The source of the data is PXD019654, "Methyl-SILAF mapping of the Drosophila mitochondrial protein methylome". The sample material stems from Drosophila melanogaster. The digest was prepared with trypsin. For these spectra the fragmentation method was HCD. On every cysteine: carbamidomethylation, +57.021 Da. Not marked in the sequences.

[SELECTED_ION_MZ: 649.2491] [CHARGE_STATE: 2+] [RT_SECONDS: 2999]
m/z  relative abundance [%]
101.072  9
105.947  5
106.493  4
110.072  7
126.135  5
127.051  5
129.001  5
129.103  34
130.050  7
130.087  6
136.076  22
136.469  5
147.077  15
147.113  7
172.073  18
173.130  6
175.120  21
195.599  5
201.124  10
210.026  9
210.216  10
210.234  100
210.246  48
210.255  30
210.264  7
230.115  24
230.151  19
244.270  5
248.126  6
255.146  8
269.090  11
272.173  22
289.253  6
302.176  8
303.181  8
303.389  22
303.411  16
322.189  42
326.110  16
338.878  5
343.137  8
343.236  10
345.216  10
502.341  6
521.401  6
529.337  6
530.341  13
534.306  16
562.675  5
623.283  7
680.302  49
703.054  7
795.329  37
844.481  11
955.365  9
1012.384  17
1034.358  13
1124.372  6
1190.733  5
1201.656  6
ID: GNNGCDGGEDFR
ID confidence: secure, 99%
Not ruled out: none
Mods: only the fixed ones
Protein: 26-29kD-proteinase (CtsK1, Q9V3U6)
Protein positions: 391-402
Taxon: Drosophila melanogaster
Observed mass: 1296.484 Da
Cleavage: one end was not made by the enzyme
Residues whose order the peaks leave open: G1-N2, G8-D10
Matched peaks: 175.12 (y1) | 322.19 (y2) | 623.28 (y5) | 680.30 (y6) | 795.33 (y7) | 955.37 (y8) | 1012.38 (y9) | 172.07 (b2) | 343.14 (b4) | 269.09 (b3-NH3) | 326.11 (b4-NH3)